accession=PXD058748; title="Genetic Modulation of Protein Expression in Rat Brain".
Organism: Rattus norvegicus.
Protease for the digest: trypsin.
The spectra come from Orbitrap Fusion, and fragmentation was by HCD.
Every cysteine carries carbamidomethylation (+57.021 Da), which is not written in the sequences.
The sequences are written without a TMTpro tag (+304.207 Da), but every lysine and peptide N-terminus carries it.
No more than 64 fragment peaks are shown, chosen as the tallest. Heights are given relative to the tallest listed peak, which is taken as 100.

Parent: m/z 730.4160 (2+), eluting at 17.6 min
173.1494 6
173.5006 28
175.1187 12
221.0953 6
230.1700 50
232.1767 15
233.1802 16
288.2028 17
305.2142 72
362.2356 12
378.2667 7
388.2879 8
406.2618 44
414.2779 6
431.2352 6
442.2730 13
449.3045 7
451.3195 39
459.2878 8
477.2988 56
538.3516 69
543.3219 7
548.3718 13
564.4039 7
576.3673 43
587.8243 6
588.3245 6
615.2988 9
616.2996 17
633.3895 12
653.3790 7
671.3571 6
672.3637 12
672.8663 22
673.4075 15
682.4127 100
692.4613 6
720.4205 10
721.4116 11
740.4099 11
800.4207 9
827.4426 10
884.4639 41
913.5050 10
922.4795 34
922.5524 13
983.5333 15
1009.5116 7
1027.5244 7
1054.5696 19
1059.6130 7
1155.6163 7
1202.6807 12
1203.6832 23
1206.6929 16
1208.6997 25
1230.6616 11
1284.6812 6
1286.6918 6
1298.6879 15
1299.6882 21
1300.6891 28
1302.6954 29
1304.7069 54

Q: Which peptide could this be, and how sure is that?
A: TAVGSSDSK [secure]

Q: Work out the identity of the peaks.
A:
305.2142,cleaved tag
378.2667,a1
406.2618,b1
449.3045,a2
451.3195,y1
459.2878,b2-H2O
477.2988,b2
538.3516,y2
548.3718,a3
576.3673,b3
633.3895,b4
653.3790,y3
720.4205,b5
721.4116,p-H2O^2
740.4099,y4
827.4426,y5
884.4639,y6
922.4795,b7
983.5333,y7
1009.5116,b8
1054.5696,y8

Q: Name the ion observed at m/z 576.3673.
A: Peak at m/z 576.3673, assigned b3: the first 3 residues (TAV), charge 1+.